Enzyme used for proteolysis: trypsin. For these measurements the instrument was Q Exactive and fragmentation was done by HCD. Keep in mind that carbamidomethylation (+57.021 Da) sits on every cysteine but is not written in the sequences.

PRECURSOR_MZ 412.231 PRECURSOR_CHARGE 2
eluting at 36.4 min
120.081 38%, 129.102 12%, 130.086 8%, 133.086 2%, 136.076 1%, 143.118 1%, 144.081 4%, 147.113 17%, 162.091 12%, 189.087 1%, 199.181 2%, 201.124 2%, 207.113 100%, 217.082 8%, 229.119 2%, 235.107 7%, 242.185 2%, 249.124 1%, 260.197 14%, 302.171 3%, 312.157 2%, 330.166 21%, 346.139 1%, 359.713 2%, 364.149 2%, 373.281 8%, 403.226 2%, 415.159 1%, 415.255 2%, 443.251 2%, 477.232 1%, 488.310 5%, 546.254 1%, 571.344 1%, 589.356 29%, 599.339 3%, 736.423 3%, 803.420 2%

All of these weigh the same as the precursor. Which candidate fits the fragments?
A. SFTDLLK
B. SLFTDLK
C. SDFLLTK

Answer: A, SFTDLLK. Matched fragment ions of the b and y series: 7 for A, 4 for B and 2 for C.

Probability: 99%
Fragment ions: 207.113 (a2); 120.081 (imm F); 589.356 (y5); 330.166 (int TDL); 147.113 (y1); 260.197 (y2); 129.102 (y1-H2O); 217.082 (int TD); 373.281 (y3); 130.086 (y1-NH3); 235.107 (b2); 488.310 (y4); 736.423 (y6); 403.226 (precursor-H2O++); 229.119 (int DL); 242.185 (y2-H2O); 443.251 (int TDLL); 312.157 (int TDL-H2O); 359.713 (y6-H2O++); 201.124 (int DL-CO); 364.149 (int FTD); 546.254 (b5-H2O); 571.344 (y5-H2O); 346.139 (int FTD-H2O); 477.232 (int FTDL); 249.124 (int FT); 189.087 (int TD-CO)